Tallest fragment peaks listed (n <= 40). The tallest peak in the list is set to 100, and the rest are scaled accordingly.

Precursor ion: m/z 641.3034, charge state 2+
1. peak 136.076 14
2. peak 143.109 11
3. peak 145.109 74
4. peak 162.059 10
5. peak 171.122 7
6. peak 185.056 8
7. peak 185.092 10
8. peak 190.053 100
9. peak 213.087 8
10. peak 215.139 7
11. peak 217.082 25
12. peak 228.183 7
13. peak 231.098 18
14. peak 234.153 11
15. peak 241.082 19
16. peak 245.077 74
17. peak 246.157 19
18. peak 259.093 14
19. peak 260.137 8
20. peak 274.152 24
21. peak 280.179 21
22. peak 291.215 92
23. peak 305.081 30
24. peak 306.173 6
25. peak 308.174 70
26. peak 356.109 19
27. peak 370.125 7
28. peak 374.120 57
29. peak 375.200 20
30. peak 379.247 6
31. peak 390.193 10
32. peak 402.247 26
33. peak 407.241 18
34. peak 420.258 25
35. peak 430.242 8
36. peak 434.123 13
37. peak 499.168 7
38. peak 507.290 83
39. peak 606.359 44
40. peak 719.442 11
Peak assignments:
- 145.109: intact tag
- 162.059: a1
- 190.053: b1
- 217.082: int SE
- 231.098: int EE-CO
- 241.082: b2-CH4SO
- 245.077: int DE
- 259.093: int EE
- 291.215: y1
- 305.081: b2
- 356.109: int DEE-H2O
- 370.125: b3-CH4SO
- 374.120: int DEE
- 402.247: y2-H2O
- 420.258: y2
- 434.123: b3
- 499.168: b4-CH4SO
- 507.290: y3
- 606.359: y4
- 719.442: y5
What it could be:
* (ac)-M(ox)DEEIVSEK(itraq4) [firm, 99%]
PTMs: acetylation on the N-terminus, oxidation on M1 and an iTRAQ 4-plex tag on K9 | Chemical formula: C50[13C]3H88N11[15N]O22S | Precursor mass error: -0.4 ppm | Cleavages seen: 8 of 8 | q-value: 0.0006 | Measured neutral mass: 1280.592 Da | Residues the ladder does not order: none

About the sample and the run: The sample material stems from Homo sapiens. Sample conditions: strain: HCT116; material: cells; health: colorectal cancer; itraq mix: metastatic clone (116, 117) vs non-metastatic parent clone (114, 115). Digested with trypsin. The peptides were measured on LTQ Orbitrap Velos.